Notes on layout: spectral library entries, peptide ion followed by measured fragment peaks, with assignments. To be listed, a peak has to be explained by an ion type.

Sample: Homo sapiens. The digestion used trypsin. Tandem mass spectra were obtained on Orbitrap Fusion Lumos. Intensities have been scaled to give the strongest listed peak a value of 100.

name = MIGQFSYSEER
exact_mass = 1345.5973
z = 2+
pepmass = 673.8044
mz = 136.08 | ab = 10 | assignment = imm(Y)
mz = 175.12 | ab = 17 | assignment = y1
mz = 186.09 | ab = 9 | assignment = internal GQ
mz = 217.14 | ab = 100 | assignment = a2
mz = 245.13 | ab = 18 | assignment = b2
mz = 299.17 | ab = 5 | assignment = internal IGQ
mz = 302.15 | ab = 5 | assignment = b3
mz = 304.16 | ab = 10 | assignment = y2
mz = 333.16 | ab = 4 | assignment = internal GQF
mz = 415.20 | ab = 6 | assignment = y3-H2O
mz = 520.24 | ab = 14 | assignment = y4
mz = 770.33 | ab = 41 | assignment = y6
mz = 917.40 | ab = 51 | assignment = y7
mz = 1045.46 | ab = 11 | assignment = y8
mz = 1084.47 | ab = 7 | assignment = y9-H2O
mz = 1085.46 | ab = 13 | assignment = y9-NH3
mz = 1102.48 | ab = 97 | assignment = y9
mz = 1215.56 | ab = 9 | assignment = y10
Conf.: secure, 99%